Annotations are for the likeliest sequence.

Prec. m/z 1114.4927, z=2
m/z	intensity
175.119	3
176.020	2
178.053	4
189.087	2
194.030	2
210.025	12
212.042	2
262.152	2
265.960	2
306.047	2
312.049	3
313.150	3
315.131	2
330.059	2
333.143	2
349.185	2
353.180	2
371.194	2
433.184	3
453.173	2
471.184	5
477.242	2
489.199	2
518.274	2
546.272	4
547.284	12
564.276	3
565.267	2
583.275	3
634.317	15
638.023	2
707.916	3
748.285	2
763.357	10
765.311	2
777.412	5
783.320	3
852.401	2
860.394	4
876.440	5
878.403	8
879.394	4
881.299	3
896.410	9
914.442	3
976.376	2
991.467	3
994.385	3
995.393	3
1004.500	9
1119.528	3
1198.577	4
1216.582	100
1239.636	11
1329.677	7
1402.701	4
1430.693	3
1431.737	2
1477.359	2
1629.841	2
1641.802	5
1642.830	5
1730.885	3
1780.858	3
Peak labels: 175.119 is y1 +R, 262.152 is y2 +S, 349.185 is y3 +S, 547.284 is y5 +PT, 634.317 is y6 +S, 763.357 is y7 +E, 876.440 is y8 +I, 1004.500 is y9 +Q, 1119.528 is y10 +D, 1216.582 is y11 +P, 1329.677 is y12 +I, 1430.693 is y13 +T, 1641.802 is y15 +PN, 189.087 is b2 +TS, 333.143 is b4 +GS, 1198.577 is y11-H2O, 315.131 is b4-H2O, 489.199 is b6-H3PO4, 881.299 is b9-H2O, 994.385 is b10-H2O, 313.150 is internal PNT, 353.180 is internal QIE-H2O, 371.194 is internal QIE, 583.275 is internal PDQIE, 995.393 is b10-H2O iso1, 1642.830 is y15 iso1
Top hit: TSGSSS[Phospho]PNTIPDQIESPTSSR (0.70); else TSGSS[Phospho]SPNTIPDQIESPTSSR (0.20)
Localization is not certain.
Species: Arabidopsis thaliana | Neutral mass: 2226.971 Da

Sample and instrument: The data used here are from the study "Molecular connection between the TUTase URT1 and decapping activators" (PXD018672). Sample organism: Arabidopsis thaliana. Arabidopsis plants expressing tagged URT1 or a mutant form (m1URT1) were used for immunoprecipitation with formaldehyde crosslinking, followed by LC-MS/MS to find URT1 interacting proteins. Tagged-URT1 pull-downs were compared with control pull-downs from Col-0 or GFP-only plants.